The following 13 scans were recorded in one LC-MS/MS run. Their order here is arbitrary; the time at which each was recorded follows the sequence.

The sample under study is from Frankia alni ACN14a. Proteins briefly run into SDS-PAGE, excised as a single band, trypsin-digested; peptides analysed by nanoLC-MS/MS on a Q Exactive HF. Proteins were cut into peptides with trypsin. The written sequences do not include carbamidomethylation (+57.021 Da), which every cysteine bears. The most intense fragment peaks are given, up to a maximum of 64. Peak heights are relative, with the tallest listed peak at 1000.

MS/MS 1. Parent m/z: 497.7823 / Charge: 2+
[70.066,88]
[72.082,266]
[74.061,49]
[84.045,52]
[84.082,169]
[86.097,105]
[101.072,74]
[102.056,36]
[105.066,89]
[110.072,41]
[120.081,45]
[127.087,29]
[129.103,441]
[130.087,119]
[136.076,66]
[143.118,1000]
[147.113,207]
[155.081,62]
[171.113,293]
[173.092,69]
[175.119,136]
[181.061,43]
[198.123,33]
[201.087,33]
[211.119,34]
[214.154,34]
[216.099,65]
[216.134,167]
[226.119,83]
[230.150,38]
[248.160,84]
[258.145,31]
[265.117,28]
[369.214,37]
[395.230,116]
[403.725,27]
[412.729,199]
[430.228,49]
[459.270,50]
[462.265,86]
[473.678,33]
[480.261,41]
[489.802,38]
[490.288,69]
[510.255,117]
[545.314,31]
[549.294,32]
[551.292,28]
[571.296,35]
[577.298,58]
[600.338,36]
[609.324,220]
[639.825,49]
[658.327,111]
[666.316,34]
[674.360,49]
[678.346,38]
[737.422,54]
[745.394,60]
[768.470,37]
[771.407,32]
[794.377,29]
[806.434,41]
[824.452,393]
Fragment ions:
m/z 147.113: y1 +K
m/z 248.160: y2 +T
m/z 395.230: y3 +F
m/z 510.255: y4 +D
m/z 609.324: y5 +V
m/z 737.422: y6 +K
m/z 369.214: y6++
m/z 824.452: y7 +S
m/z 412.729: y7++
m/z 462.265: y8++ +V
m/z 171.113: b2 +AV
m/z 258.145: b3 +S
m/z 600.338: b6 +KVD
m/z 129.103: y1-H2O
m/z 130.087: y1-NH3
m/z 806.434: y7-H2O
m/z 403.725: y7-H2O++
m/z 143.118: a2
m/z 230.150: a3
m/z 198.123: SK-H2O internal
m/z 216.134: SK internal
m/z 430.228: SKVD internal
m/z 72.082: imm. V
m/z 74.061: imm. T
m/z 84.082: imm. K-NH3
m/z 120.081: imm. F
Rank 1: AVSKVDFTK, probability 99%
Retention time: 18.7 min

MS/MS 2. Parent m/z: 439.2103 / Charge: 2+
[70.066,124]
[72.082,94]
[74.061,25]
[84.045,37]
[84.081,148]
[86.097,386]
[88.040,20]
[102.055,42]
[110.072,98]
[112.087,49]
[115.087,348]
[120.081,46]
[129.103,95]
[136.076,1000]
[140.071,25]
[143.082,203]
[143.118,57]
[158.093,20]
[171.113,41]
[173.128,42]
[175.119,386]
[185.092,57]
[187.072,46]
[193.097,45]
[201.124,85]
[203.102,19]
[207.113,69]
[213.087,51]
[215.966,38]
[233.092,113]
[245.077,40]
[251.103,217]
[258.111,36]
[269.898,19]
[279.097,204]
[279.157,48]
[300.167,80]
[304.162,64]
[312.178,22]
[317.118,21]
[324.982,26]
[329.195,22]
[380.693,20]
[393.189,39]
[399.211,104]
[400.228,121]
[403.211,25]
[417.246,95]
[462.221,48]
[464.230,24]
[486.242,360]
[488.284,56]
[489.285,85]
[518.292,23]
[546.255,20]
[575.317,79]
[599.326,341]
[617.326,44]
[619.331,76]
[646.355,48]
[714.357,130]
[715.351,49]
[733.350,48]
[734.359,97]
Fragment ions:
m/z 175.119: y1 +R
m/z 312.178: y2 +H
m/z 399.211: y3 +S
m/z 486.242: y4 +S
m/z 599.326: y5 +L
m/z 300.167: y5++
m/z 714.357: y6 +D
m/z 279.097: b2 +YD
m/z 158.093: y1-NH3
m/z 251.103: a2
m/z 173.128: LS-CO internal
m/z 201.124: LS internal
m/z 86.097: imm. L/I
m/z 88.040: imm. D
m/z 110.072: imm. H
m/z 112.087: imm. R-NH3
m/z 136.076: imm. Y
Rank 1: YDLSSHR, probability 99%
Probably mixed in: ETAGTLER, charge 2, m/z 438.72; its peaks: y2 304.162, y3 417.246, y4 518.292, y5 575.317, y6 646.355
Retention time: 14.0 min

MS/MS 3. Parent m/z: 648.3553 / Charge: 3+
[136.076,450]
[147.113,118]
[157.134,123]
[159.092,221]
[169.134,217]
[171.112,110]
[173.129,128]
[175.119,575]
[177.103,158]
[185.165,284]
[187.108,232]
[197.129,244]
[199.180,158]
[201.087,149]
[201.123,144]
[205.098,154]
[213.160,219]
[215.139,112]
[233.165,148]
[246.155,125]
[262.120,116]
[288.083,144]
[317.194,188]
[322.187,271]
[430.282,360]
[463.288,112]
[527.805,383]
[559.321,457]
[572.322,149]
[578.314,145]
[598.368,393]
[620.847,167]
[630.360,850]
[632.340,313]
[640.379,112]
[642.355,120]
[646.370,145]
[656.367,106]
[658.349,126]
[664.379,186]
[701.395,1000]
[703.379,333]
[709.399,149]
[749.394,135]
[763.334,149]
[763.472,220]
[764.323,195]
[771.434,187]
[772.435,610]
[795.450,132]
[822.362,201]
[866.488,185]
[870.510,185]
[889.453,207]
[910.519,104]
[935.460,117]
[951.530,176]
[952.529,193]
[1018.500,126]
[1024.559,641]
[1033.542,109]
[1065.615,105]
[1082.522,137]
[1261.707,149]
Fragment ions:
m/z 175.119: y1 +R
m/z 246.155: y2 +A
m/z 317.194: y3 +A
m/z 430.282: y4 +L
m/z 559.321: y5 +E
m/z 630.360: y6 +A
m/z 701.395: y7 +A
m/z 772.435: y8 +A
m/z 1033.542: y11 +GGF
m/z 171.112: b2 +LG
m/z 664.379: b7
m/z 910.519: b9 +VF
m/z 1024.559: b11 +GG
m/z 646.370: b7-H2O
m/z 642.355: prec-H2O+++
m/z 262.120: FGG internal
Rank 1: LGAVHSVVFGGFAAAELAAR, probability 99%
Retention time: 53.5 min

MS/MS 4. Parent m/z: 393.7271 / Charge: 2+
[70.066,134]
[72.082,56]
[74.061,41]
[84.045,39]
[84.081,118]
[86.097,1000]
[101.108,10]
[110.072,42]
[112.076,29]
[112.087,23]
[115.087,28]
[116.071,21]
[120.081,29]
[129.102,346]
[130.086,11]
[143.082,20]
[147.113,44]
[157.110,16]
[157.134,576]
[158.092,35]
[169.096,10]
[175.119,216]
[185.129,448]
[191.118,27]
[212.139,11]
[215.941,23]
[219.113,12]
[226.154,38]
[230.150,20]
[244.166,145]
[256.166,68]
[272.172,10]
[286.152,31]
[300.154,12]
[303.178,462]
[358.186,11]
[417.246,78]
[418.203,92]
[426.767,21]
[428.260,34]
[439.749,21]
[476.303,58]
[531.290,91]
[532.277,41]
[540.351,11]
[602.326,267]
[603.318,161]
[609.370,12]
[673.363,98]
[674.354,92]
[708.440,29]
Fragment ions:
m/z 175.119: y1 +R
m/z 303.178: y2 +Q
m/z 418.203: y3 +D
m/z 531.290: y4 +L
m/z 602.326: y5 +A
m/z 673.363: y6 +A
m/z 185.129: b2 +LA
m/z 256.166: b3 +A
m/z 157.110: y1-H2O
m/z 158.092: y1-NH3
m/z 286.152: y2-NH3
m/z 157.134: a2
m/z 115.087: AA-CO internal
m/z 143.082: AA internal
m/z 300.154: ALD internal
m/z 84.045: imm. Q-NH3
m/z 86.097: imm. L/I
m/z 112.087: imm. R-NH3
Rank 1: LAALDQR, probability 99%
Retention time: 22.0 min

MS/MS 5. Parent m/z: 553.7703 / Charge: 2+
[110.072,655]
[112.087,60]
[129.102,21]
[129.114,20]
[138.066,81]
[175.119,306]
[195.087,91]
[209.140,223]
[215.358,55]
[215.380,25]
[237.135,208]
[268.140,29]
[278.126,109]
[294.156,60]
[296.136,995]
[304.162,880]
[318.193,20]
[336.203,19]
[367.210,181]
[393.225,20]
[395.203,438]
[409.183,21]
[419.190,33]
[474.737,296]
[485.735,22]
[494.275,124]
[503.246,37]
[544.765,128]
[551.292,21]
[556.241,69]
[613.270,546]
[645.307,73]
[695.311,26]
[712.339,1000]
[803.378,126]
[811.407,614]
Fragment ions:
m/z 175.119: y1 +R
m/z 304.162: y2 +E
m/z 419.190: y3 +D
m/z 556.241: y4 +H
m/z 613.270: y5 +G
m/z 712.339: y6 +V
m/z 811.407: y7 +V
m/z 474.737: y8++ +H
m/z 503.246: y9++ +G
m/z 296.136: b3 +TGH
m/z 395.203: b4 +V
m/z 494.275: b5 +V
m/z 551.292: b6 +G
m/z 803.378: b8 +HD
m/z 695.311: y6-NH3
m/z 278.126: b3-H2O
m/z 268.140: a3
m/z 367.210: a4
m/z 544.765: prec-H2O++
m/z 195.087: GH internal
m/z 209.140: HV-CO internal
m/z 237.135: HV internal
m/z 294.156: GHV internal
m/z 336.203: HVV internal
m/z 393.225: GHVV internal
m/z 409.183: VGHD internal
m/z 110.072: imm. H
m/z 112.087: imm. R-NH3
m/z 129.114: imm. R
Rank 1: TGHVVGHDER, probability 99%
Retention time: 3.9 min

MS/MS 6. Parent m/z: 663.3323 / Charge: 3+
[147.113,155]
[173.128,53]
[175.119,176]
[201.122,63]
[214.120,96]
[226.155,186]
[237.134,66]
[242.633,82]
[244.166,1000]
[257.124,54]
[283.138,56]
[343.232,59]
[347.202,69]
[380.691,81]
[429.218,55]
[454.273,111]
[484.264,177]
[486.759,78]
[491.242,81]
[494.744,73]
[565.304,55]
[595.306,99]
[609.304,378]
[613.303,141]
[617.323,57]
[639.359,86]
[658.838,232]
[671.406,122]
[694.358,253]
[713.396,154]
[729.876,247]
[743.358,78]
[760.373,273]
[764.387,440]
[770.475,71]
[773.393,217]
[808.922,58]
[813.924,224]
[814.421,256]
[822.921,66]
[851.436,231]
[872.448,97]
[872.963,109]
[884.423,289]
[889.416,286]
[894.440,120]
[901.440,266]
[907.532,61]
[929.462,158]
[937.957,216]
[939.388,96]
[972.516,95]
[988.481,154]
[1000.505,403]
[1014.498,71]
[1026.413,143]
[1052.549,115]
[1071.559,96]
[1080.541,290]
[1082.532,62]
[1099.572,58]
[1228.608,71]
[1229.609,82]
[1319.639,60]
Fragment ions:
m/z 175.119: y1 +R
m/z 347.202: y3 +TA
m/z 484.264: y4 +H
m/z 242.633: y4++
m/z 613.303: y5 +E
m/z 760.373: y6 +F
m/z 380.691: y6++
m/z 889.416: y7 +E
m/z 988.481: y8 +V
m/z 494.744: y8++
m/z 894.440: y16++
m/z 937.957: y17++ +S
m/z 201.122: b2 +LS
m/z 743.358: b7
m/z 901.440: b9 +TG
m/z 1000.505: b10 +V
m/z 1099.572: b11 +V
m/z 1228.608: b12 +E
m/z 595.306: y5-H2O
m/z 884.423: b9-NH3
m/z 1082.532: b11-NH3
m/z 173.128: a2
m/z 972.516: a10
m/z 1229.609: b12 M+1
Rank 1: LSSSRPDTGVVEFEHTAR, probability 99%
Probably mixed in: TGRNPATGEPVHVAASVVPK, charge 3, m/z 663.03; its peaks: y1 147.113, y2 244.166, y3 343.232, b4 429.218, y7 671.406, y8 770.475, y9 907.532, b11 1080.541
Retention time: 28.5 min

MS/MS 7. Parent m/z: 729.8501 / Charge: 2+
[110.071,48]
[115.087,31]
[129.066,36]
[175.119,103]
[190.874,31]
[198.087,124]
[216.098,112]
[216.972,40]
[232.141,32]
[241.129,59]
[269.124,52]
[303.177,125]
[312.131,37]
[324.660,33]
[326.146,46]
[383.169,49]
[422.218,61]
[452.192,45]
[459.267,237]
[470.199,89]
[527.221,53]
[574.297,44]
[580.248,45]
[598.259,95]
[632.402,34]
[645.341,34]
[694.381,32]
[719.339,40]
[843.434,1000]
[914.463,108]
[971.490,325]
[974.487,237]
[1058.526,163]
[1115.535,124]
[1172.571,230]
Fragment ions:
m/z 175.119: y1 +R
m/z 232.141: y2 +G
m/z 303.177: y3 +A
m/z 459.267: y5 +GV
m/z 574.297: y6 +D
m/z 645.341: y7 +A
m/z 843.434: y9 +PT
m/z 422.218: y9++
m/z 914.463: y10 +A
m/z 971.490: y11 +G
m/z 1058.526: y12 +S
m/z 1115.535: y13 +G
m/z 1172.571: y14 +G
m/z 129.066: b2 +AG
m/z 216.098: b3 +S
m/z 198.087: b3-H2O
m/z 269.124: b4-H2O
m/z 326.146: b5-H2O
m/z 383.169: b6-H2O
m/z 470.199: b7-H2O
m/z 527.221: b8-H2O
m/z 598.259: b9-H2O
Rank 1: AGSAGGSGAPTADGVAGR, probability 99%
Retention time: 17.9 min

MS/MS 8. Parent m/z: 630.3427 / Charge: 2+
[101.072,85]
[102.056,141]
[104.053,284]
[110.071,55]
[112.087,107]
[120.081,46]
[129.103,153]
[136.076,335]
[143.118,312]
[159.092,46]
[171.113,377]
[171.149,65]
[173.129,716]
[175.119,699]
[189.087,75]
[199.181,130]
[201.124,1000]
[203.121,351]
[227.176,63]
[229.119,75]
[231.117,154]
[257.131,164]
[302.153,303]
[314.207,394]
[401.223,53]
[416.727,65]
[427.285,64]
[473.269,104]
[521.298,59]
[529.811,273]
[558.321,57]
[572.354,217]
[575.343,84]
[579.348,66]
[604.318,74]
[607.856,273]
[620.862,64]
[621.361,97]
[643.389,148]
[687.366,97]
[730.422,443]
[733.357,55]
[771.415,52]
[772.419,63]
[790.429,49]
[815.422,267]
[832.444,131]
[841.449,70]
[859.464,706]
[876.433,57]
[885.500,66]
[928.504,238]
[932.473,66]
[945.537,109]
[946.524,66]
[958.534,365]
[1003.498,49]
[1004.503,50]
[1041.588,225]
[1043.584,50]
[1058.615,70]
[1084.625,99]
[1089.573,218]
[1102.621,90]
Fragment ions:
m/z 175.119: y1 +R
m/z 572.354: y5
m/z 643.389: y6 +A
m/z 730.422: y7 +S
m/z 859.464: y8 +E
m/z 958.534: y9 +V
m/z 1089.573: y10 +M
m/z 171.113: b2 +AV
m/z 302.153: b3 +M
m/z 401.223: b4 +V
m/z 841.449: y8-H2O
m/z 143.118: a2
m/z 101.072: imm. Q
m/z 102.056: imm. E
m/z 104.053: imm. M
m/z 112.087: imm. R-NH3
Rank 1: AVMVESAGQVLR, probability 99%
Probably mixed in: TVIIQEMIRR, charge 2, m/z 629.87; its peaks: b2 201.124, b3 314.207, y4 575.343, y6 832.444, y7 945.537, y8 1058.615, b9 1084.625
Retention time: 38.7 min

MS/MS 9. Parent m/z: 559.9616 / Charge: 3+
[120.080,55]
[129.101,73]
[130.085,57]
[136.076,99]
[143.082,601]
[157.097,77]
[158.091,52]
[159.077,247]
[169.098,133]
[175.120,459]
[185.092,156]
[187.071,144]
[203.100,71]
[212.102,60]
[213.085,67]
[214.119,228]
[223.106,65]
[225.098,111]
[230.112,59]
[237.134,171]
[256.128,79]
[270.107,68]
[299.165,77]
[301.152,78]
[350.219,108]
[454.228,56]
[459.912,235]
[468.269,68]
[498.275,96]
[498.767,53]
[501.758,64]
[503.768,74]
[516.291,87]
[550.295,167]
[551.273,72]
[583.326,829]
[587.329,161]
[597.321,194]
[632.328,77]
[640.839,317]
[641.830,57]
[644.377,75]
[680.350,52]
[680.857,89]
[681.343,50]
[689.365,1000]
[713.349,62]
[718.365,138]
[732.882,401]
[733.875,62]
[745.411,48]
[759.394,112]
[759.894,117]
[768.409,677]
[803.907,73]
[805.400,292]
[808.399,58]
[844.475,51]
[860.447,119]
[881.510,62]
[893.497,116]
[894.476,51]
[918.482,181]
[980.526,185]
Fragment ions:
m/z 175.120: y1 +R
m/z 597.321: y4 +EHR
m/z 299.165: y4++
m/z 498.275: y8++
m/z 583.326: y10++ +GL
m/z 640.839: y11++ +D
m/z 689.365: y12++ +P
m/z 732.882: y13++ +S
m/z 143.082: b2 +AA
m/z 214.119: b3 +A
m/z 301.152: b4 +S
m/z 158.091: y1-NH3
m/z 808.399: y6-NH3
m/z 632.328: y11-NH3++
m/z 680.857: y12-NH3++
m/z 759.394: y14-H2O++
m/z 759.894: y14-NH3++
m/z 157.097: SP-CO internal
m/z 159.077: AS internal
m/z 185.092: SP internal
m/z 212.102: AAS-H2O internal
m/z 213.085: PD internal
m/z 230.112: AAS internal
m/z 256.128: ASP internal
m/z 270.107: PDG internal
m/z 454.228: PDGLA internal
Rank 1: AAASPDGLAVIDEHRR, probability 99%
Retention time: 28.4 min

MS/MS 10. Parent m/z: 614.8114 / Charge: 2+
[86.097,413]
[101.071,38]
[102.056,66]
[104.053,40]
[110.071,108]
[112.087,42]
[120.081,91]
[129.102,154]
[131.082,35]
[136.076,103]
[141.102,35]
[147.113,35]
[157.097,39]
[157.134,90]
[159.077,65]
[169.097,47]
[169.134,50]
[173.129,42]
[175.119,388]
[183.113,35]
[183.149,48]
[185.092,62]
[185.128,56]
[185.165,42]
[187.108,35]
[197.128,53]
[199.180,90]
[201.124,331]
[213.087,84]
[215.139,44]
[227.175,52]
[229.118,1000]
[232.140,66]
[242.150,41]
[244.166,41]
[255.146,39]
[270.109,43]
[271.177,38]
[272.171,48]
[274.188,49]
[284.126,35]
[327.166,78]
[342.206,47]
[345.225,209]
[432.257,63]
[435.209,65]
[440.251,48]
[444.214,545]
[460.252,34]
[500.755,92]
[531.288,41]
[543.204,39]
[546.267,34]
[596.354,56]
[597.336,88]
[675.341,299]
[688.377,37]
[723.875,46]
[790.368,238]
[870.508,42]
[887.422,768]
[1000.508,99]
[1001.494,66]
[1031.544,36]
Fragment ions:
m/z 175.119: y1 +R
m/z 232.140: y2 +G
m/z 345.225: y3 +I
m/z 460.252: y4 +D
m/z 531.288: y5 +A
m/z 675.341: y7 +GS
m/z 790.368: y8 +D
m/z 887.422: y9 +P
m/z 444.214: y9++
m/z 1000.508: y10 +L
m/z 500.755: y10++
m/z 229.118: b2 +VE
m/z 342.206: b3 +L
m/z 435.209: y9-H2O++
m/z 201.124: a2
m/z 131.082: SA-CO internal
m/z 159.077: SA internal
m/z 185.092: PD-CO internal
m/z 213.087: PD internal
m/z 270.109: PDG internal
m/z 543.204: PDGSAD internal
m/z 86.097: imm. L/I
m/z 102.056: imm. E
m/z 112.087: imm. R-NH3
Rank 1: VELPDGSADIGR, probability 99%
Retention time: 37.8 min

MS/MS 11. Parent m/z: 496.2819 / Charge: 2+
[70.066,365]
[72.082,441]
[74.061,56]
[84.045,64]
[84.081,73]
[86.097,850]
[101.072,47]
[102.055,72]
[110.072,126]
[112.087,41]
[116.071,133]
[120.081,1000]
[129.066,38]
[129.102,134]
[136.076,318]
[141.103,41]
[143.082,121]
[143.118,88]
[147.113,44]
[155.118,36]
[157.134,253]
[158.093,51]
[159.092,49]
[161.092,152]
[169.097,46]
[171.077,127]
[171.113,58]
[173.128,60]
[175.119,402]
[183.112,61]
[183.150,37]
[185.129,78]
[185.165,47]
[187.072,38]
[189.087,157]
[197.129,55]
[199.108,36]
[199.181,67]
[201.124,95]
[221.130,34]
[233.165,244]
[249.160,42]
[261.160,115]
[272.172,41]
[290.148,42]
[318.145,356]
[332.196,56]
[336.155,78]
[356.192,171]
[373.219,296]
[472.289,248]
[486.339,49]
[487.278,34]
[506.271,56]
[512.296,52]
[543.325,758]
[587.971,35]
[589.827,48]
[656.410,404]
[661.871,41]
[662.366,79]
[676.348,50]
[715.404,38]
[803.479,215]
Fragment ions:
m/z 175.119: y1 +R
m/z 373.219: y3 +PT
m/z 472.289: y4 +V
m/z 543.325: y5 +A
m/z 656.410: y6 +L
m/z 803.479: y7 +F
m/z 189.087: b2 +ST
m/z 336.155: b3 +F
m/z 158.093: y1-NH3
m/z 356.192: y3-NH3
m/z 171.077: b2-H2O
m/z 318.145: b3-H2O
m/z 161.092: a2
m/z 487.278: prec-H2O++
m/z 143.118: AV-CO internal
m/z 157.134: LA-CO internal
m/z 171.113: AV internal
m/z 185.129: LA internal
m/z 197.129: VP internal
m/z 199.108: PT internal
m/z 233.165: FL-CO internal
m/z 261.160: FL internal
m/z 332.196: FLA internal
m/z 70.066: imm. P
m/z 72.082: imm. V
m/z 74.061: imm. T
m/z 86.097: imm. L/I
m/z 112.087: imm. R-NH3
m/z 120.081: imm. F
Rank 1: STFLAVPTR, probability 99%
Retention time: 41.1 min

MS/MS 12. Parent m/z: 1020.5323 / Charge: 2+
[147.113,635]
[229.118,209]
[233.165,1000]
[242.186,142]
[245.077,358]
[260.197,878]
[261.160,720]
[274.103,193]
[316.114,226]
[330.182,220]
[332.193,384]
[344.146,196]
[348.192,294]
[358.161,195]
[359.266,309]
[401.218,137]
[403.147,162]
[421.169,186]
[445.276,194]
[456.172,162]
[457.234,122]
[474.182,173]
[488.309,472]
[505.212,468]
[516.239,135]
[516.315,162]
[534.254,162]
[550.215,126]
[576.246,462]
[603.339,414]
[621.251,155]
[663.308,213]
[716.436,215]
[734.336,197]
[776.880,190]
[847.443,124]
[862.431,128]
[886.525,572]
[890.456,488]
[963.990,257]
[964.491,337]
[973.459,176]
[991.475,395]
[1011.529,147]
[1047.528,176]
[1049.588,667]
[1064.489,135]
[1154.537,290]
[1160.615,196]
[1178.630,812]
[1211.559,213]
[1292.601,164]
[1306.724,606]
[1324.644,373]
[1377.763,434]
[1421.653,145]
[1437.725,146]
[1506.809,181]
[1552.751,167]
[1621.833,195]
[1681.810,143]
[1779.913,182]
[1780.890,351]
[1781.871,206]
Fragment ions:
m/z 147.113: y1 +K
m/z 260.197: y2 +I
m/z 359.266: y3 +V
m/z 488.309: y4 +E
m/z 603.339: y5 +D
m/z 886.525: y8 +GLI
m/z 1049.588: y9 +Y
m/z 1178.630: y10 +E
m/z 1306.724: y11 +K
m/z 1377.763: y12 +A
m/z 1506.809: y13 +E
m/z 1621.833: y14 +D
m/z 1779.913: y16 +SA
m/z 890.456: y16++
m/z 963.990: y17++ +F
m/z 261.160: b2 +IF
m/z 348.192: b3 +S
m/z 534.254: b5 +AD
m/z 734.336: b7 +EA
m/z 862.431: b8 +K
m/z 991.475: b9 +E
m/z 1154.537: b10 +Y
m/z 1211.559: b11 +G
m/z 1324.644: b12 +L
m/z 1437.725: b13 +I
m/z 1552.751: b14 +D
m/z 776.880: b14++
m/z 1681.810: b15 +E
m/z 242.186: y2-H2O
m/z 1160.615: y10-H2O
m/z 330.182: b3-H2O
m/z 401.218: b4-H2O
m/z 973.459: b9-H2O
m/z 233.165: a2
m/z 1011.529: prec-H2O++
m/z 229.118: ID internal
m/z 245.077: DE internal
m/z 274.103: SAD internal
m/z 316.114: ADE internal
m/z 344.146: DEV internal
m/z 358.161: IDE internal
m/z 403.147: SADE internal
m/z 421.169: FSAD internal
m/z 964.491: y17++ M+1
Rank 1: IFSADEAKEYGLIDEVIK, probability 99%
Retention time: 54.2 min

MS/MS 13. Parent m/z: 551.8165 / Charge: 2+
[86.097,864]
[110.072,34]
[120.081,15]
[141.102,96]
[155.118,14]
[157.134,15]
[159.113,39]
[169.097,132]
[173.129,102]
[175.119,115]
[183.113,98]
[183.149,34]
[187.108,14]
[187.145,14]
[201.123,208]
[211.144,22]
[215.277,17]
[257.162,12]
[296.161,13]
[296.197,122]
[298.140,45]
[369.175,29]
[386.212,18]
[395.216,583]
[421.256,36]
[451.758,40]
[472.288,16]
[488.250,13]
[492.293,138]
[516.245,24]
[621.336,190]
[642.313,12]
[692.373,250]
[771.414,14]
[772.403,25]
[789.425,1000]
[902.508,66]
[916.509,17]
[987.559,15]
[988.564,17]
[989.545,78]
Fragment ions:
m/z 175.119: y1 +R
m/z 421.256: y3 +FV
m/z 492.293: y4 +A
m/z 621.336: y5 +E
m/z 692.373: y6 +A
m/z 789.425: y7 +P
m/z 395.216: y7++
m/z 902.508: y8 +L
m/z 451.758: y8++
m/z 989.545: y9 +S
m/z 201.123: b2 +LS
m/z 257.162: y2-NH3
m/z 771.414: y7-H2O
m/z 772.403: y7-NH3
m/z 386.212: y7-H2O++
m/z 183.113: b2-H2O
m/z 296.197: b3-H2O
m/z 173.129: a2
m/z 141.102: PA-CO internal
m/z 169.097: PA internal
m/z 183.149: LP-CO internal
m/z 211.144: LP internal
m/z 298.140: PAE internal
m/z 369.175: PAEA internal
m/z 516.245: PAEAF internal
m/z 86.097: imm. L/I
m/z 120.081: imm. F
Rank 1: LSLPAEAFVR, probability 99%
Retention time: 52.2 min